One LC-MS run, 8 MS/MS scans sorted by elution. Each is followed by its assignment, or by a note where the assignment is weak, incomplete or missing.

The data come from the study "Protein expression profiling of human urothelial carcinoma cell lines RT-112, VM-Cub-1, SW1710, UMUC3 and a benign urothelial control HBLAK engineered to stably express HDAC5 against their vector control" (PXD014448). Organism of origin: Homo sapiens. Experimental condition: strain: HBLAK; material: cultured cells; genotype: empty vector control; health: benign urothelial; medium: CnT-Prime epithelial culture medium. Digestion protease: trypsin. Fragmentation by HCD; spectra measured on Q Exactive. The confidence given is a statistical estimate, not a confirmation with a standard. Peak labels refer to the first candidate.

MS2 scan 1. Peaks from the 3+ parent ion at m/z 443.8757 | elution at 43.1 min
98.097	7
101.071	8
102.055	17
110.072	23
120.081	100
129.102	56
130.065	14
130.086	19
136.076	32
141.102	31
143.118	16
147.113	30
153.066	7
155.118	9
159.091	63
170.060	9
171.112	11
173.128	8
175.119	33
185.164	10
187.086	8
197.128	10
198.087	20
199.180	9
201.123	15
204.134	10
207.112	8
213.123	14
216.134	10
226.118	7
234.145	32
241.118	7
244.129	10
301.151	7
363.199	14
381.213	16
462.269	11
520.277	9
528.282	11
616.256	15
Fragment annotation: 147.113 y1, 234.145 y2, 381.213 y3, 528.282 y4, 301.151 b2, 616.256 b5, 129.102 y1-H2O, 130.086 y1-NH3, 216.134 y2-H2O, 363.199 y3-H2O, 102.055 imm. E, 120.081 imm. F, 159.091 imm. W
Best match: [Carbamidomethyl]-KDAEDWFFSK, probability 50% / KDAE[Carbamidomethyl]DWFFSK, probability 10% / KDAED[Carbamidomethyl]WFFSK, probability 5% / K[Carbamidomethyl]DAEDWFFSK, probability 5% / other, probability 30%
The doubt is over which residue is modified.

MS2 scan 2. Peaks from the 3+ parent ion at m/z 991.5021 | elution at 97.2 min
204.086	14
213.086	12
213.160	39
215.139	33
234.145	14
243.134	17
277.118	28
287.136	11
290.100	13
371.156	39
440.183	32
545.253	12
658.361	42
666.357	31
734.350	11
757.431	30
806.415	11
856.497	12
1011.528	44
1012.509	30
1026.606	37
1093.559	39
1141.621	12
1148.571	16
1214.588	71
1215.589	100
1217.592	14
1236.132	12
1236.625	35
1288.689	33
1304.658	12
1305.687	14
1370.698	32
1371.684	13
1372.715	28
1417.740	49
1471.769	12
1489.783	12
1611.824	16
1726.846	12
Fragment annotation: 658.361 y8, 757.431 y9, 856.497 y10, 1026.606 y12, 1141.621 y13, 1288.689 y14, 1417.740 y15, 1611.824 y16, 806.415 y16 2+, 1726.846 y17, 1011.528 y20 2+, 1236.132 y24 2+, 1148.571 y22-NH3 2+, 371.156 b4-H2O, 287.136 internal SAQ, 290.100 internal SDS, 734.350 internal PVVDH[Carbamidomethyl]E, 1236.625 y24 2+ M+1
Best match: VSDSISAQYPVVDH[Carbamidomethyl]EFDAVVVGAGGAGLR, probability 40% / other, probability 60%

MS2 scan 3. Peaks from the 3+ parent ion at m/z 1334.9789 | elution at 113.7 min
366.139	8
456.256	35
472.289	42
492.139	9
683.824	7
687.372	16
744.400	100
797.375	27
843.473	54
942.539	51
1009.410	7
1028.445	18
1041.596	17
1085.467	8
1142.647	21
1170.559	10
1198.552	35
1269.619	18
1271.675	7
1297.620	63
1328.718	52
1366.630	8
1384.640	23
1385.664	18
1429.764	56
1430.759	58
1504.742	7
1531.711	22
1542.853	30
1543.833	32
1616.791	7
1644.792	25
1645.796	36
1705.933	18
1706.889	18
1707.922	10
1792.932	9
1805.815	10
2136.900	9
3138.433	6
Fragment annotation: 472.289 y4, 687.372 y7, 744.400 y8, 843.473 y9, 456.256 b4, 797.375 b7, 1504.742 b28-H2O 2+, 492.139 internal C[Carbamidomethyl]SED
Best match: RLGEPEDSLGIVSFLC[Carbamidomethyl]SEDASYLTGETVMVGGGTPSRL selected as M+3, probability 60% / other, probability 40%

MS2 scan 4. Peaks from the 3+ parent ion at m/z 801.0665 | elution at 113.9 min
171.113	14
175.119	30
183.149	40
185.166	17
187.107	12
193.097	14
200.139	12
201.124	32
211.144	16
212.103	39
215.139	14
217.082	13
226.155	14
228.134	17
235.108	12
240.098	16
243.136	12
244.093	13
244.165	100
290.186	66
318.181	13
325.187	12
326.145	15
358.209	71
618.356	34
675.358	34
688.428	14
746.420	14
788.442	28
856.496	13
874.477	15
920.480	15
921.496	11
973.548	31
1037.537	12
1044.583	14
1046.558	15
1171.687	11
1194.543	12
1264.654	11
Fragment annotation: 244.165 y2, 358.209 y3, 618.356 y5, 746.420 y6, 874.477 y7, 973.548 y8, 1044.583 y9, 171.113 b1, 318.181 b2, 1194.543 b11, 226.155 y2-H2O, 290.186 a2, 200.139 internal VQ-CO, 212.103 internal NP, 217.082 internal SE, 228.134 internal VQ, 235.108 internal FS, 325.187 internal INP
Best match: [Carbamidomethyl]-IFSGPSSEQFGYAVQQFINPK, probability 90%
Mods: carbamidomethylation on the N-terminus | Mass error: +1.1 ppm | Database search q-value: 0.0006 | Protein: Integrin alpha-2 (ITGA2, P17301)

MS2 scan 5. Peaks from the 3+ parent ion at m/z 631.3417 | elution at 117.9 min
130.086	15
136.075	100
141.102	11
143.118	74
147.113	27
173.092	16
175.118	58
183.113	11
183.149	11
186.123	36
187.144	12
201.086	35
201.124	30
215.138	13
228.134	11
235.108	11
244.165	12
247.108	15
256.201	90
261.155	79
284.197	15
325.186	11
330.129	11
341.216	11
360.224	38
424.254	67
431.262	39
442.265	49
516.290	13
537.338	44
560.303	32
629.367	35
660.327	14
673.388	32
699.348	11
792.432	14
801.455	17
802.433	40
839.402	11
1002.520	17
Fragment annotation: 147.113 y1, 261.155 y3, 360.224 y4, 431.262 y5, 560.303 y6, 673.388 y7, 802.433 y8, 1002.520 y10, 284.197 b2, 341.216 b3, 442.265 b4, 130.086 y1-NH3, 186.123 y2-H2O, 660.327 y13-H2O 2+, 424.254 b4-H2O, 537.338 b5-H2O, 801.455 b7-H2O, 143.118 a1, 256.201 a2, 173.092 internal TA, 187.144 internal TI-CO, 201.086 internal AE, 215.138 internal TI, 228.134 internal AVG, 330.129 internal AEE, 136.075 imm. Y
Best match: [Carbamidomethyl]-LLGTIYTAAEEIEAVGGK, probability 75% / other, probability 25%

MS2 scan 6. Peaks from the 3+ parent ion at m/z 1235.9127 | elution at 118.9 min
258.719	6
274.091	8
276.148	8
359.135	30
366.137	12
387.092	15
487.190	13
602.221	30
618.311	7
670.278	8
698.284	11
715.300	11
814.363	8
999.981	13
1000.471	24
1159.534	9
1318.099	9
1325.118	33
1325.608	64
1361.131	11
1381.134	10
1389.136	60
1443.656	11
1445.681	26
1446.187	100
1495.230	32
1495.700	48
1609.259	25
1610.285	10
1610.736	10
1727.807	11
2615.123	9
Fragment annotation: 1727.807 y16, 999.981 y18 2+, 1325.118 y23 2+, 1389.136 y25 2+, 1445.681 y26 2+, 1495.230 y27 2+, 1609.259 y29 2+, 359.135 b3, 487.190 b4, 602.221 b5, 715.300 b6, 814.363 b7, 698.284 b6-NH3, 1325.608 y23 2+ M+1, 1446.187 y26 2+ M+1
Best match: DGWQDIVIGAPQYFDRDGEVGGAVYVYMNQQGR selected as M+2, probability 75% / DGWQDIVIGAPQYFDRDGEVGGAVYVYMN[Deamidated]QQGR selected as M+1, probability 10% / other, probability 15%
Either deamidation, or the instrument picked a heavier isotope.
Protein: Integrin alpha-6 (ITGA6, P23229)

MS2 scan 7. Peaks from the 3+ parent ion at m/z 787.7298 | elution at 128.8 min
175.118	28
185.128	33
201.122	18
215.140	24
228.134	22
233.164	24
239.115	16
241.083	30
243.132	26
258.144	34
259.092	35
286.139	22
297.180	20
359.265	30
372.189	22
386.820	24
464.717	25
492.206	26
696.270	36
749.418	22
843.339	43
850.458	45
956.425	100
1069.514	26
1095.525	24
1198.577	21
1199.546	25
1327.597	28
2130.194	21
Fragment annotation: 359.265 y3, 749.418 y7, 850.458 y8, 696.270 b6, 843.339 b7, 956.425 b8, 1069.514 b9, 1327.597 b11
Best match: EFN[Ammonia-loss]GQHFILEEAITGDFALVK, probability 20% / EFNGQ[Ammonia-loss]HFILEEAITGDFALVK, probability 15% / other, probability 65%
The doubt is over which residue is modified.

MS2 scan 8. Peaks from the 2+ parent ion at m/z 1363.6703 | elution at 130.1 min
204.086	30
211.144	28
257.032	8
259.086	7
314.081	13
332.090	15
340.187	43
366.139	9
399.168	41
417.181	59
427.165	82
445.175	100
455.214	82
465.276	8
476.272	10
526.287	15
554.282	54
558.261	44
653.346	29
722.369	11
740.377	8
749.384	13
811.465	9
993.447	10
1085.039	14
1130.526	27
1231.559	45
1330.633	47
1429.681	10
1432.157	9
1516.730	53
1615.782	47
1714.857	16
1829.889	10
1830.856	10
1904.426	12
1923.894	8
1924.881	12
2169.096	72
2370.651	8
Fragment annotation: 476.272 y4, 749.384 y6, 993.447 y8, 1130.526 y9, 1231.559 y10, 1330.633 y11, 1429.681 y12, 1516.730 y13, 1615.782 y14, 1714.857 y15, 1829.889 y16, 2169.096 y19, 1085.039 y19 2+, 332.090 b3, 445.175 b4, 558.261 b5, 314.081 b3-H2O, 427.165 b4-H2O, 417.181 a4, 211.144 internal LP, 340.187 internal PLE, 455.214 internal PLED, 554.282 internal PLEDV, 653.346 internal PLEDVV
Best match: C[Pyro-carbamidomethyl]TSLLPLEDVVSVVTHEDC[Carbamidomethyl]ITEVK, probability 70% / other, probability 30%